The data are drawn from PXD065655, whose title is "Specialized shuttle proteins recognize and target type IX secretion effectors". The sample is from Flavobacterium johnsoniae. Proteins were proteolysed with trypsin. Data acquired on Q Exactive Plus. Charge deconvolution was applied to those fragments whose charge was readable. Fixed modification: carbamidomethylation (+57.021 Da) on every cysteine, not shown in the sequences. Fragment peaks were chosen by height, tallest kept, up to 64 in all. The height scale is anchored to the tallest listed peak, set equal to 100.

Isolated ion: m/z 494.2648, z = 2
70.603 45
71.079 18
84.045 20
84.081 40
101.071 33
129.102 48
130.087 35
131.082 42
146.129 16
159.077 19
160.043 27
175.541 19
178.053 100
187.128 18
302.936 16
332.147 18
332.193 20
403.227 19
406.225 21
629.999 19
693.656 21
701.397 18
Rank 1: SAQANLANAK
Estimated confidence: 0.90
Mods: none; Theoretical neutral mass: 986.5145 Da; Precursor mass error: +0.5 ppm; Matched intensity: 47%; From protein: Membrane fusion protein, multidrug efflux system (SAMN05444388_104358, A0A1M5MYU6); Protein positions: 118-127; Protein's organism: Flavobacterium johnsoniae; Residues whose order the peaks leave open: S1-A2, A4-L6, N8-K10
Peak annotations: {"129.10": "y(1)-H2O", "131.08": "a(2)", "84.08": "imm(K-NH3)", "130.09": "y(1)-NH3", "101.07": "imm(Q)", "332.19": "y(3)", "84.05": "imm(Q-NH3)", "159.08": "b(2)", "403.23": "y(4)", "701.40": "y(7)"}